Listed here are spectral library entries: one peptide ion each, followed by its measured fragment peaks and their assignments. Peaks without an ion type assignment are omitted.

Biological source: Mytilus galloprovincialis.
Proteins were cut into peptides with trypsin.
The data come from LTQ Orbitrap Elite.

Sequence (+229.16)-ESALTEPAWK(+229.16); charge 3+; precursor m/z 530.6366
102.054 13 E immonium
159.091 38 W immonium
230.170 44 whole tag
359.211 18 b1
376.276 37 y1
517.280 64 b3
562.354 58 y2
630.365 65 b4
633.391 29 y3
713.400 39 b5-H2O
730.441 51 y4
860.454 100 b6
1028.537 18 b8
Estimated confidence: firm

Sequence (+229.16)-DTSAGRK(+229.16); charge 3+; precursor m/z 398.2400
112.087 3 R-NH3 immonium
230.170 100 whole tag
345.197 22 b1
376.276 46 y1
418.250 11 a2
428.235 4 b2-H2O
446.244 23 b2
505.282 9 a3
515.266 15 b3-H2O
515.350 8 y2-NH3
533.276 35 b3
572.371 42 y3-NH3
576.319 8 a4
604.314 11 b4
643.408 19 y4-NH3
661.335 8 b5
730.441 8 y5-NH3
848.515 11 y6
1192.702 4 parent
Estimated confidence: firm